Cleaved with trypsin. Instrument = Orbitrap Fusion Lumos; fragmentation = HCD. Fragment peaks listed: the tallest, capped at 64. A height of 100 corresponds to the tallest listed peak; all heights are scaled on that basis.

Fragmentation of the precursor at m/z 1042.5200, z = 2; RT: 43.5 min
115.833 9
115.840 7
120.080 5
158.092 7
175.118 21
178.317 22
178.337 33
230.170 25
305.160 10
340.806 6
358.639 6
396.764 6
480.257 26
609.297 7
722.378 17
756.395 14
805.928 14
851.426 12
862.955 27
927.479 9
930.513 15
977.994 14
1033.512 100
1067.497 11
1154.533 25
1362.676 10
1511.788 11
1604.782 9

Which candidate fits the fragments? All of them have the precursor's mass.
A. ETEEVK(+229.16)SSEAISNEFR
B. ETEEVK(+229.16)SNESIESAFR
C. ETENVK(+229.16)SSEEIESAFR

C
A count of matched b and y ions gives 4 for A, 9 for B and 16 for C.

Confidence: 99%
Fragment ions:
mz,ion
120.080,imm. F
158.092,y1-17
175.118,y1
230.170,cleaved tag
305.160,y2-17
480.257,y4
609.297,y5
722.378,y6
756.395,y11^2+
805.928,y12^2+
851.426,y7
862.955,y13^2+
927.479,y14^2+
930.513,b6
977.994,y15^2+
1033.512,parent-18^2+
1067.497,y9
1154.533,y10
1362.676,b10
1511.788,y11
1604.782,b12